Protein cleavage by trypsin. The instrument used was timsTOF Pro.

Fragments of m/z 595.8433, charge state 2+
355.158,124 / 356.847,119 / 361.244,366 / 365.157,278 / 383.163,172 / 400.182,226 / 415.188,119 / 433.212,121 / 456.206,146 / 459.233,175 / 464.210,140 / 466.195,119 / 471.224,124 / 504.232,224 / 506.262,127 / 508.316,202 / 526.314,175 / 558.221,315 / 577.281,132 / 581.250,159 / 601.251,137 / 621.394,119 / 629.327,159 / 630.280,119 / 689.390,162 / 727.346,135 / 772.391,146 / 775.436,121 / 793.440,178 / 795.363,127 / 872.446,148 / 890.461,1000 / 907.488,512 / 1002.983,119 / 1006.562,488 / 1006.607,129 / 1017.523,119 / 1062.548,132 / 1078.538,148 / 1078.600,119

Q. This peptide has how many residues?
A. 11 residues long.

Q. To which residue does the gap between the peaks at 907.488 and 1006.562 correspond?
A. The distance between the peaks is 99.074, which fits the residue mass of valine (V), 99.068.

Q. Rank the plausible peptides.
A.
1) IAVNGDLFTLK: 0.99

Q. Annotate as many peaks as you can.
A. {"361.244": "y3", "508.316": "y4", "621.394": "y5", "793.440": "y7", "907.488": "y8", "1006.562": "y9", "775.436": "y7-H2O", "890.461": "y8-NH3", "400.182": "internal-NGDL"}